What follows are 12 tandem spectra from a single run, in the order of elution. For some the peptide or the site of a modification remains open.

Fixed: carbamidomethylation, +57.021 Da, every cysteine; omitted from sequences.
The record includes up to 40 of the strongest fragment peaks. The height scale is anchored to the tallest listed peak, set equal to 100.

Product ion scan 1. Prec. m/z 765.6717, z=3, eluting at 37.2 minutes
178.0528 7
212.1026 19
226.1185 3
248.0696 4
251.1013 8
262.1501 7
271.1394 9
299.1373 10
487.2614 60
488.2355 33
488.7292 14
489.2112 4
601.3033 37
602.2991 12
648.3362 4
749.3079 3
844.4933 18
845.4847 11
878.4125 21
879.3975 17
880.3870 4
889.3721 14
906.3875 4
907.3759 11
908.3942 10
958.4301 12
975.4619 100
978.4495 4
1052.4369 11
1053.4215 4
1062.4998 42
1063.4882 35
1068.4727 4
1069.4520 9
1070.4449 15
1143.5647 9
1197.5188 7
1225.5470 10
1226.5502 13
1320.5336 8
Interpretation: FN[+0.9840]KN[+0.9840]NEGTYYSPNYNPQSR (0.40); FN[+0.9840]KNN[+0.9840]EGTYYSPNYNPQSR (0.35); FNKN[+0.9840]N[+0.9840]EGTYYSPNYNPQSR (0.25)
The peaks do not settle the modification site.
Protein match: Ceruloplasmin (CP, P00450)
Annotated peaks (best match):
212.1026  internal PN
226.1185  internal PQ
251.1013  internal YS
262.1501  y2
487.2614  y4
488.2355  y8++
489.2112  internal PNYN
601.3033  y5
749.3079  b6
878.4125  y7
889.3721  b8-H2O
907.3759  b8
958.4301  y8-NH3
975.4619  y8
1052.4369  b9-H2O
1053.4215  b9-NH3
1062.4998  y9
1070.4449  b9
1225.5470  y10
1226.5502  y10 13C
1320.5336  b11

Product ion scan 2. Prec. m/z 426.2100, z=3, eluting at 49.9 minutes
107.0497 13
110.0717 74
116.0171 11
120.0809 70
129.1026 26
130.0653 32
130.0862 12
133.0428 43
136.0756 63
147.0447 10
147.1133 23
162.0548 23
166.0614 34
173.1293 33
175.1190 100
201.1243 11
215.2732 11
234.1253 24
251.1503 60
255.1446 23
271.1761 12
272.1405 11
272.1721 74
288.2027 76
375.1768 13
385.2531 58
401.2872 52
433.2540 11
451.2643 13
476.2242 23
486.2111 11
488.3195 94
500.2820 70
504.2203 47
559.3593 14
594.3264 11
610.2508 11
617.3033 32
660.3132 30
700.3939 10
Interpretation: RW[+31.9898]ELCDIPR (0.90)
Mods: dioxidation on W2
Bonds covered: 7 of 8
Protein match: Plasminogen (PLG, P00747)
Order not fixed by the main ion series: R1-W2
Annotated peaks:
133.0428  imm(C(cam))
175.1190  y1
255.1446  y2-NH3
272.1721  y2
375.1768  b2
385.2531  y3
476.2242  a3
486.2111  b3-H2O
500.2820  y4
504.2203  b3
617.3033  b4
660.3132  y5

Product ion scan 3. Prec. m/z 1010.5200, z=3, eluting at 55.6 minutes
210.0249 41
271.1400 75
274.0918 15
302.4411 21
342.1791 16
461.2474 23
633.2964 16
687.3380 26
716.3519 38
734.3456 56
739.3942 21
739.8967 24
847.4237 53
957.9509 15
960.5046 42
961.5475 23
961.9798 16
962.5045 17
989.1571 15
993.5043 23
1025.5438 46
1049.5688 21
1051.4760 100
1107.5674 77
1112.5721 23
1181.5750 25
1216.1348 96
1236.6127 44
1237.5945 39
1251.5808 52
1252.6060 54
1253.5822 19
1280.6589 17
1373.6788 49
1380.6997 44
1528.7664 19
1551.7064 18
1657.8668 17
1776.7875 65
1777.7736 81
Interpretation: NGVAQEPVHLDSPAIKHQ[+0.9840]FLLTGDTQGR (0.99)
Mods: deamidation on Q18
Bonds covered: 14 of 27
Protein match: Alpha-1B-glycoprotein (A1BG, P04217)
Order not fixed by the main ion series: N1-V3, P7-H9, L10-I15, G23-D24, T25-R28
Annotated peaks:
271.1400  b3
342.1791  b4
461.2474  y4
633.2964  y6
687.3380  y12++
734.3456  y7
847.4237  y8
960.5046  y9
961.9798  b18++
1049.5688  y19++
1107.5674  y10
1216.1348  y22++
1236.6127  y11
1280.6589  y23++
1373.6788  y12
1528.7664  b15

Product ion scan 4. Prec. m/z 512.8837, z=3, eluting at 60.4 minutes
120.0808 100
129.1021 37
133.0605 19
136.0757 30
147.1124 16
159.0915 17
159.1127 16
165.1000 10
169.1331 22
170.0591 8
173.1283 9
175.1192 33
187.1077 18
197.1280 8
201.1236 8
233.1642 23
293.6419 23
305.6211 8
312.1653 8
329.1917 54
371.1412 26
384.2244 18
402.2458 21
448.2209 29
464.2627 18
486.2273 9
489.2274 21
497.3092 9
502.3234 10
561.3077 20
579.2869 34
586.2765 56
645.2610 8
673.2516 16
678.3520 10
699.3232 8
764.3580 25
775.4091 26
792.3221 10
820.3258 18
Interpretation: DVRDYFMPCPGR and an aluminium ion in place of three protons (+23.958 Da), position not fixed by the fragments (0.90)
Protein match: Hemopexin (HPX, P02790)
Annotated peaks:
120.0808  imm(F)
136.0757  imm(Y)
165.1000  y3++
175.1192  y1
293.6419  y5++
312.1653  y3-NH3
329.1917  y3
489.2274  y4
586.2765  y5
645.2610  a5
673.2516  b5
699.3232  y11++
792.3221  a6
820.3258  b6

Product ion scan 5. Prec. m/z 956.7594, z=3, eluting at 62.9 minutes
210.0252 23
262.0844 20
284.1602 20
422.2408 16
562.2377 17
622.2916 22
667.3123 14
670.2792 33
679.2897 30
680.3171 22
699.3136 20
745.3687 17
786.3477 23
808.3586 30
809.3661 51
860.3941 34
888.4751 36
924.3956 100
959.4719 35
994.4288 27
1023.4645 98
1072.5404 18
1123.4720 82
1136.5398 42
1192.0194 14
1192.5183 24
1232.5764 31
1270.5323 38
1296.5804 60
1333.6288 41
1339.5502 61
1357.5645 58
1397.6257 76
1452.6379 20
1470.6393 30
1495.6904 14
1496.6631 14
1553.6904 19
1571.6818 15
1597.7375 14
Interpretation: ADVQAHGEGQ[+0.9840]EFSITCLVDEEEM[+15.9949]KK via the M+1 peak (0.90)
Mods: deamidation on Q10 and oxidation on M23
Bonds covered: 15 of 24
Protein match: Inter-alpha-trypsin inhibitor heavy chain H1 (ITIH1, P19827)
Order not fixed by the main ion series: A1-A5, G7-E8, G9-Q10, M23-K25
Annotated peaks:
262.0844  internal TC
422.2408  y3
562.2377  b11++
622.2916  b6
667.3123  y11-CH4SO++
670.2792  b13-H2O++
679.2897  b13++
680.3171  y5
699.3136  y11++
745.3687  y6-CH4SO
786.3477  b15++
808.3586  b8
809.3661  y6
860.3941  y7-CH4SO
924.3956  y7
994.4288  b10
1023.4645  y8
1123.4720  b11
1136.5398  y9
1192.0194  y20++
1192.5183  y20++ 13C
1232.5764  y10-CH4SO
1270.5323  b12
1296.5804  y10
1333.6288  y11-CH4SO
1339.5502  b13-H2O
1357.5645  b13
1397.6257  y11
1452.6379  b14-H2O
1470.6393  b14
1553.6904  b15-H2O
1571.6818  b15
1597.7375  y13

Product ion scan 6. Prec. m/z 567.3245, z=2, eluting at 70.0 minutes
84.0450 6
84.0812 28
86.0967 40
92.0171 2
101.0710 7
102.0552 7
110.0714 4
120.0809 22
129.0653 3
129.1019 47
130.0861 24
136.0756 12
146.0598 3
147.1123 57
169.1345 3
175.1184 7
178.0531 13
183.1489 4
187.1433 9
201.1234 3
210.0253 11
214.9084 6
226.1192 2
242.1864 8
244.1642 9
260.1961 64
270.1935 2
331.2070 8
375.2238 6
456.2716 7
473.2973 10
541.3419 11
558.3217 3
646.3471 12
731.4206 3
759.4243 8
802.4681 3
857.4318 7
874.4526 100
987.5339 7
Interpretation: RLWW[+3.9949]LDLK (0.85)
Mods: oxidation to kynurenine on W4
Bonds covered: 6 of 7
Protein match: Hemopexin (HPX, P02790)
Order not fixed by the main ion series: R1-L2
Annotated peaks:
84.0812  imm(K-NH3)
86.0967  imm(L/I)
129.1019  y1-H2O
130.0861  y1-NH3
147.1123  y1
242.1864  y2-H2O
260.1961  y2
270.1935  b2
375.2238  y3
456.2716  b3
558.3217  p-H2O++
646.3471  b4
759.4243  b5
857.4318  b6-NH3
874.4526  b6
987.5339  b7

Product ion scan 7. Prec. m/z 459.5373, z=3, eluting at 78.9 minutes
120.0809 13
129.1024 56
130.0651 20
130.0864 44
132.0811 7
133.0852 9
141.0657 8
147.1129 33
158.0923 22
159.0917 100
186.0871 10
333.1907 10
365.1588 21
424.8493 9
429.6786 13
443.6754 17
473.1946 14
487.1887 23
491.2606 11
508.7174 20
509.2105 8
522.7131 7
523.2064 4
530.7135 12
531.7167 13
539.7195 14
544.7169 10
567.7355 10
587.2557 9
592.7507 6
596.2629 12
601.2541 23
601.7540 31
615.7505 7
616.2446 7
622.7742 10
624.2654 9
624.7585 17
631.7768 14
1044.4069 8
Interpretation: NALFCLESAWK, carrying a calcium ion in place of two protons (+37.947 Da) at an undetermined site (0.90)
Protein match: Alpha-2-macroglobulin (A2M, P01023)
Annotated peaks:
120.0809  imm(F)
129.1024  y1-H2O
130.0864  y1-NH3
147.1129  y1
158.0923  a2
159.0917  imm(W)
186.0871  b2
333.1907  y2
491.2606  y4
530.7135  y8-H2O++
539.7195  y8++
587.2557  y9-H2O++
596.2629  y9++
622.7742  y10-H2O++
631.7768  y10++
1044.4069  b9

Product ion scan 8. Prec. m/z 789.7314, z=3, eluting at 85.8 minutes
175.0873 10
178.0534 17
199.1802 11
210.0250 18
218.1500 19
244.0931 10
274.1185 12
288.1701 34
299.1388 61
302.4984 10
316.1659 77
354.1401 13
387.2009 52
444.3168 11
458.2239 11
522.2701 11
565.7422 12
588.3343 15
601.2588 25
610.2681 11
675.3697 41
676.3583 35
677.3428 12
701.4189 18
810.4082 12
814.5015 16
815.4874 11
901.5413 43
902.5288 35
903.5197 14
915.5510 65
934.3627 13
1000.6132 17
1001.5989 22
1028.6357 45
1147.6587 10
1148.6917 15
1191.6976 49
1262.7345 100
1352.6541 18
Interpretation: N[+0.9840]NNEKDM[+15.9949]ALTAFVLISLQEAK via the M+1 peak (0.85)
Mods: deamidation on N1 and oxidation on M7
Bonds covered: 8 of 20
Protein match: Complement C3 (C3, P01024)
Order not fixed by the main ion series: N1-K5, D6-A8, L9-A11, L17-E19, A20-K21
Annotated peaks:
218.1500  y2
458.2239  y4-NH3
565.7422  b10-H2O++
588.3343  y5
601.2588  b5
610.2681  b11++
675.3697  y6
901.5413  y8
934.3627  b8
1000.6132  y9
1147.6587  y10

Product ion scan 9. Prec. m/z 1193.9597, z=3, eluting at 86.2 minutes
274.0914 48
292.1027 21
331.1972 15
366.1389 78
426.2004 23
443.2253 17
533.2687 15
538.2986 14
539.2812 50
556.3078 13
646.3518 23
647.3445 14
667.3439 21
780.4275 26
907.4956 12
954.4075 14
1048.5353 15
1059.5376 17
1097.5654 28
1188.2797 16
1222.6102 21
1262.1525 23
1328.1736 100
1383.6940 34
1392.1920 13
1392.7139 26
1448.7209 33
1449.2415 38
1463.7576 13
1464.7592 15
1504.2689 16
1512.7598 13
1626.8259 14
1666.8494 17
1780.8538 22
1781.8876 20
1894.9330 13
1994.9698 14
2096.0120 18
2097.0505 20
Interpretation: QTVNLQLQPYSLVTTLN[+0.9840]SDLKYNALDLTNNGK (0.75)
Annotated peaks:
426.2004  b4-NH3
443.2253  b4
533.2687  y5
538.2986  b5-H2O
539.2812  b5-NH3
556.3078  b5
646.3518  y6
667.3439  b6-NH3
780.4275  b7-NH3
907.4956  b8-H2O
1048.5353  y19++
1059.5376  y10
1188.2797  p-NH3+++
1222.6102  y11
1328.1736  y24++
1383.6940  y25-NH3++
1392.1920  y25++
1463.7576  y13
1464.7592  y13 13C
1504.2689  y27-NH3++
1512.7598  y27++
1666.8494  y30-H2O++
1780.8538  y16
1994.9698  y18
2096.0120  y19

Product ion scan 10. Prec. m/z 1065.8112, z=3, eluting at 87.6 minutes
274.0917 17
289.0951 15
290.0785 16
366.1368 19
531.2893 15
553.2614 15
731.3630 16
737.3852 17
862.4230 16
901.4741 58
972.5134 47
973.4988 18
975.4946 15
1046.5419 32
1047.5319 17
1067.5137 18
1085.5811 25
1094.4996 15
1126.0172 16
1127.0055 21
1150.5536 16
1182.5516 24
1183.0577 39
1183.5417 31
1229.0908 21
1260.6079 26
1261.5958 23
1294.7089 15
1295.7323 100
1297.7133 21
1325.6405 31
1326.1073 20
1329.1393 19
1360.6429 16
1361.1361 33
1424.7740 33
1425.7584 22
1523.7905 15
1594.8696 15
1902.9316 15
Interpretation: none found

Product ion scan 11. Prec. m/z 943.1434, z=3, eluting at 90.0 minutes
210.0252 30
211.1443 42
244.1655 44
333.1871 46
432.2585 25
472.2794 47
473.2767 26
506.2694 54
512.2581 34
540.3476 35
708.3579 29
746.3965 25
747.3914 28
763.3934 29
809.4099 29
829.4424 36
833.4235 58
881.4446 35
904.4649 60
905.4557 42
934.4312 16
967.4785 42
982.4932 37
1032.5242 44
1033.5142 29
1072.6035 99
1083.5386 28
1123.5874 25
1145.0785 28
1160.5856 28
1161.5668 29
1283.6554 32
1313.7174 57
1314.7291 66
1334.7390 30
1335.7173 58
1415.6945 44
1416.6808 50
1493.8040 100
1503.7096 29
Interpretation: IDFLNNYALFLSPSAQQASWQVSAR via the M+1 peak (0.70); IDFLN[+0.9840]NYALFLSPSAQQASWQVSAR (0.05); IDFLNN[+0.9840]YALFLSPSAQQASWQVSAR (0.05)
Protein match: Apolipoprotein B-100 (APOB, P04114)
Annotated peaks (best match):
333.1871  y3
432.2585  y4
708.3579  y13++
746.3965  y6
833.4235  y7
904.4649  y8
934.4312  b8-NH3
1032.5242  y9
1160.5856  y10
1415.6945  y13

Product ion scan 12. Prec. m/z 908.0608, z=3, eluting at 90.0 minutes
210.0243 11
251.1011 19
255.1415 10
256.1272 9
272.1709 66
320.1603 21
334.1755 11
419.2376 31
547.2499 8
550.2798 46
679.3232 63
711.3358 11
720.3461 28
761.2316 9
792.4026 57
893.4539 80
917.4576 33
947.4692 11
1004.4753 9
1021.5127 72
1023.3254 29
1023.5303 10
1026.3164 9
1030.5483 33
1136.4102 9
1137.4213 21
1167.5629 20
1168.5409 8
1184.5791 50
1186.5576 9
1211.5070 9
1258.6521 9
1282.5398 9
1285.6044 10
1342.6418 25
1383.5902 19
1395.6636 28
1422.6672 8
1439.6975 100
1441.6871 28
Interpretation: GVYSSDVFDIFPGTYQTLEMFPR with an iron(III) ion in place of three protons (+52.911 Da) (unlocalised) (0.90)
Protein match: Ceruloplasmin (CP, P00450)
Annotated peaks:
251.1011  internal YS
255.1415  y2-NH3
256.1272  internal PGT
272.1709  y2
320.1603  b3
419.2376  y3
547.2499  internal PGTYQ
550.2798  y4
679.3232  y5
720.3461  y12++
761.2316  b7
792.4026  y6
893.4539  y7
1021.5127  y8
1023.3254  b9
1136.4102  b10
1184.5791  y9
1342.6418  y11
1422.6672  y12-NH3
1439.6975  y12

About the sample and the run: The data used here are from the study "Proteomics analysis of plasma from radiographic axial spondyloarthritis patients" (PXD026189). The sample analysed here came from Homo sapiens. Plasma proteomics of biologic-naive axial spondyloarthritis patients before and during treatment with the TNF inhibitor adalimumab, sampled at baseline, day 3-5, week 2 and week 14. Patients were classified as responders or non-responders by ASAS20 at week 14 to find markers of treatment effect and response. Conditions of this sample: material: depleted plasma; treatment: adalimumab; clinical group: axial spondyloarthritis, responder. Digest: trypsin. Data were collected on Q Exactive HF.